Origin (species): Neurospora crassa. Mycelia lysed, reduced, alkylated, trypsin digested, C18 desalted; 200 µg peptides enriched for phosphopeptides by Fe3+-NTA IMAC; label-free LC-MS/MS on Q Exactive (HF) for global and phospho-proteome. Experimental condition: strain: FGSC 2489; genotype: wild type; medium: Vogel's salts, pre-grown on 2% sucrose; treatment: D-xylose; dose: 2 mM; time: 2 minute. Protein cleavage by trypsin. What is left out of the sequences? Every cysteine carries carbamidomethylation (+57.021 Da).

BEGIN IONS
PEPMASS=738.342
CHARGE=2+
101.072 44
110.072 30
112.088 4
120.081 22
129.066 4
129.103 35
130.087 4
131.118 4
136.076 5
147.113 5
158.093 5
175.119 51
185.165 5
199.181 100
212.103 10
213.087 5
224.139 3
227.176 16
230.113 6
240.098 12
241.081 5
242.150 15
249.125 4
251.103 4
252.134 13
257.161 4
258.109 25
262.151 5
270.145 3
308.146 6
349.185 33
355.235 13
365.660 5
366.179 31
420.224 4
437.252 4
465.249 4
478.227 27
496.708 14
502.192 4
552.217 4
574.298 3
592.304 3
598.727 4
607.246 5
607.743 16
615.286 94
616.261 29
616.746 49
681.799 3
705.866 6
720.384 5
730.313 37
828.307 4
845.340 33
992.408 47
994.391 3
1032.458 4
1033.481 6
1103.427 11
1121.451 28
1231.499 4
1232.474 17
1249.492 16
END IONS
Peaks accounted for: 101.072 immonium Q, 110.072 immonium H, 112.088 immonium R-NH3, 120.081 immonium F, 158.093 y1-NH3, 175.119 y1, 199.181 a2, 227.176 b2, 230.113 int(QE-CO), 240.098 int(QE-H2O), 242.150 int(IQ), 258.109 int(QE), 262.151 y2, 349.185 y3, 355.235 b3, 365.660 y6(2+), 478.227 y4, 496.708 y8(2+), 615.286 y5, 616.746 y10-NH3(2+), 681.799 y11(2+), 730.313 y6, 828.307 y7-NH3, 845.340 y7, 992.408 y8, 1121.451 y9, 1231.499 y10-H2O, 1232.474 y10-NH3
Best hit: LIQEFDDHESSR (near certain, 99%)
Chemical formula: C62H94N18O24; Calculated monoisotopic mass: 1474.6688 Da; Matched intensity: 72%; Backbone bonds with an ion: 11 of 11; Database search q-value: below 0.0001; Source protein: Elongation factor 3 (NCU09903, Q7S0E4); Species: Neurospora crassa; Neutral mass: 1474.669 Da; Residues the ladder does not order: none